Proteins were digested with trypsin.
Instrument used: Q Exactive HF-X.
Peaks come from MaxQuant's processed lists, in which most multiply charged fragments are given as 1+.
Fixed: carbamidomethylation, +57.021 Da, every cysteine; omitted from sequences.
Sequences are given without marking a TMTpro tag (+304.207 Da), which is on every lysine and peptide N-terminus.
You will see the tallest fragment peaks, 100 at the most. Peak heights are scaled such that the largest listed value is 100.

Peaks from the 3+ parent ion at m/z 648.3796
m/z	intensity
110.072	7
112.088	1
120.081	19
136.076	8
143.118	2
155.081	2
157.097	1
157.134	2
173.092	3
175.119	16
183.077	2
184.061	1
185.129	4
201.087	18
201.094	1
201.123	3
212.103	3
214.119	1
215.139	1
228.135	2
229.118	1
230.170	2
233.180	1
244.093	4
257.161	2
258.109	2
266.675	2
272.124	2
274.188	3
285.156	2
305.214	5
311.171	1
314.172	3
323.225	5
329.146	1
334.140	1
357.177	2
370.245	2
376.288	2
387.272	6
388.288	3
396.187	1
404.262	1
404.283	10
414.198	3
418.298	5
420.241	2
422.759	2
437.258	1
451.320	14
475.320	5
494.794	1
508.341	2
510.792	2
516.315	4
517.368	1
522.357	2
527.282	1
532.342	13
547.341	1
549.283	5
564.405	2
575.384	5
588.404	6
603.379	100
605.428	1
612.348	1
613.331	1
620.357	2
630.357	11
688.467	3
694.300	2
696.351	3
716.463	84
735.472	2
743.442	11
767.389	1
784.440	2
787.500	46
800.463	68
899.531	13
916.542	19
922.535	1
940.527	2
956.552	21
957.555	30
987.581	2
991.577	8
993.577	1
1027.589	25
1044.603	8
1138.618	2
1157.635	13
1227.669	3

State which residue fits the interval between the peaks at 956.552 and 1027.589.
The spacing comes out at 71.037. That corresponds to alanine (A), residue mass 71.037.

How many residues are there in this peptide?
17 residues.

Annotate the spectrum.
y1 +R at 175.119 | y2 +V at 274.188 | y3 +I at 387.272 | y4 +E at 516.315 | y5 +N at 630.357 | y6 +L at 743.442 | y7 +G at 800.463 | y8 +V at 899.531 | y9 +G at 956.552 | y10 +A at 1027.589 | y12 +AE at 1227.669 | b1 +V at 404.283 | b2 +A at 475.320 | b3 +G at 532.342 | b4 +A at 603.379 | b5 +L at 716.463 | b6 +A at 787.500 | b7 +E at 916.542 | b8 +A at 987.581 | b9 +G at 1044.603 | y2-17 at 257.161 | y3-17 at 370.245 | y5-18 at 612.348 | y5-17 at 613.331 | y11-18 at 1138.618 | a1 at 376.288 | a4 at 575.384 | a5 at 688.467 | internal-GV at 157.097 | internal-AL-28 at 157.134 | internal-AE-28 at 173.092 | internal-AE-18 at 183.077 | internal-AL at 185.129 | internal-AE at 201.087 | internal-GVG at 214.119 | internal-LN at 228.135 | internal-NE at 244.093 | internal-EAG at 258.109 | internal-AEA at 272.124 | internal-GLN at 285.156 | internal-LAE at 314.172 | internal-AEAG at 329.146 | internal-LNE at 357.177 | internal-GLNE at 414.198 | imm. R-17 at 112.088 | intact tag at 305.214

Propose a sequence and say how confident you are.
VAGALAEAGVGLNEIVR
Confidence in the match: confident

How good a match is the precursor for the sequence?
m/z calculated: 648.3797. Resulting error: -0.1 ppm.

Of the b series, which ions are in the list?
b1, b2, b3, b4, b5, b6, b7, b8 and b9.